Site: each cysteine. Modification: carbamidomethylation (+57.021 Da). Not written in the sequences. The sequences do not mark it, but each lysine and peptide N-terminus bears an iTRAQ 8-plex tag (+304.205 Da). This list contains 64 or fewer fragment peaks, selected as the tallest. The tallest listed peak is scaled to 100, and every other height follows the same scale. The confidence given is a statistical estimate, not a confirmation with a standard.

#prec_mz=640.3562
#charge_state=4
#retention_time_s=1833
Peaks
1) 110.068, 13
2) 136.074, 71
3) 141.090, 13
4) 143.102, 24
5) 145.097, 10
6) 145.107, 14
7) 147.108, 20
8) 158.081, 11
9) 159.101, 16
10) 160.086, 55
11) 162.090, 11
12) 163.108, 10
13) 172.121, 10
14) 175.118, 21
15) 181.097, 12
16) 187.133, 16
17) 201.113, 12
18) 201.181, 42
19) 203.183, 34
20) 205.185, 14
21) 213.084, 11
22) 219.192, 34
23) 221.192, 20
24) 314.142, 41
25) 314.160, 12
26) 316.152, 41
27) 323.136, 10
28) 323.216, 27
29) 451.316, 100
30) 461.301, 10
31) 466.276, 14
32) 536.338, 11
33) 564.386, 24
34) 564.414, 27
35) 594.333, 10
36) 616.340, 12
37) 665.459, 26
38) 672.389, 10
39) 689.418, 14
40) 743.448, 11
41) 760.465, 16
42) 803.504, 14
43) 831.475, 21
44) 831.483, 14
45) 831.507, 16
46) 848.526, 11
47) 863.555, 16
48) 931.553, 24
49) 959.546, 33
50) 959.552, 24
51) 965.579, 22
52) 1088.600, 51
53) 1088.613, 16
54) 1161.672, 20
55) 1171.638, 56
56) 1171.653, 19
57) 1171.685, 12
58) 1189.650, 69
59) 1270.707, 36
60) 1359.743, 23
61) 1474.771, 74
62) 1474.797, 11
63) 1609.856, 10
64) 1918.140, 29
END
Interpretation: RVEAAQETVADYQQTIK (secure)
PTMs: only the fixed ones
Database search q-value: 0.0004
Protein: Dynactin subunit 1 (Dctn1, O08788)
Protein positions: 502-518
Measured neutral mass: 2557.396 Da
Peak assignments: {"451.316": "y1", "1474.771": "b11", "136.074": "imm. Y", "1189.650": "b8", "1171.638": "b8-H2O", "1088.600": "b7", "1270.707": "y8", "665.459": "y3", "959.552": "b6", "1359.743": "b10", "760.465": "b4", "831.507": "b5", "803.504": "a5", "689.418": "b3", "743.448": "b4-NH3", "672.389": "b3-NH3"}

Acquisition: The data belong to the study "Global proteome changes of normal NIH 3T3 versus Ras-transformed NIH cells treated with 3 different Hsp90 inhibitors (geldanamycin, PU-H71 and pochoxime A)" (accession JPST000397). The sample under study is from Mus musculus. Sample details: material: cultured fibroblast cells; time: 24 h treatment; medium: DMEM with 10% fetal bovine serum; mixed in run: normal NIH-3T3 and Ras-transformed NIH-3T3 cells treated with vehicle (DMSO), geldanamycin, PU-H71 or pochoxime A. The digesting enzyme was trypsin. MS instrument: TripleTOF 5600.